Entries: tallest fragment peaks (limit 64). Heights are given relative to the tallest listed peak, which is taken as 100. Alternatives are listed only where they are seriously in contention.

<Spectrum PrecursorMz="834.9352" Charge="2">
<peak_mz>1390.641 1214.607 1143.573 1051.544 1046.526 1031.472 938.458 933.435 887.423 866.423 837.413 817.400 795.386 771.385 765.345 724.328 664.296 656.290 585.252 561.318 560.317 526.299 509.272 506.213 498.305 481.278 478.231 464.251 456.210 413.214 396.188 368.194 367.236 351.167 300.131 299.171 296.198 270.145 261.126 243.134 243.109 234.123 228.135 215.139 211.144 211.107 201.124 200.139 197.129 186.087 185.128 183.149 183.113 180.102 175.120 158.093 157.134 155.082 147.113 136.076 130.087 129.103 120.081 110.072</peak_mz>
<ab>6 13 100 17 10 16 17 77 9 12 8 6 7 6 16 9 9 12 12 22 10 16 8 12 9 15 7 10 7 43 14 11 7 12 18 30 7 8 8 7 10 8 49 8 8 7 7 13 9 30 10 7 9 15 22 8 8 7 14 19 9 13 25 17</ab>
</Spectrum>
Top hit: LNANIPLPATGEEAMK [near certain]
Modifications: none | Elemental formula: C72H121N19O24S | Precursor mass error: +0.4 ppm | Bond coverage: 10 of 15 | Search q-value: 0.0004 | Order not fixed by the main ion series: L1-N2, P8-A9, G11-E12, E13-M15
Fragment assignments:
1143.573 → y11
933.435 → y9
228.135 → b2
413.214 → b4
299.171 → b3
186.087 → internal-NA
300.131 → internal-NAN
765.345 → y7
526.299 → b5
147.113 → y1
396.188 → b4-NH3
200.139 → a2
129.103 → y1-H2O
585.252 → internal-PATGEE
1046.526 → y10
664.296 → y6
130.087 → y1-NH3
498.305 → a5
509.272 → b5-NH3
211.144 → internal-IP
270.145 → internal-PAT
158.093 → internal-NA-CO
261.126 → y2-NH3
478.231 → y4
211.107 → b2-NH3
456.210 → internal-PATGE
183.149 → internal-IP-CO

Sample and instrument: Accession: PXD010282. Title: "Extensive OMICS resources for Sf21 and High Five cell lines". The study covers Spodoptera frugiperda and Trichoplusia ni. Experimental condition: strain: Sf21; material: cells; extract: tryptic peptides, high pH reversed-phase prefractionated; method: MaxQuant Andromeda peak list, HCD FTMS. Cleaved with trypsin. Fragments with a clear isotope pattern were recalculated as singly charged ions.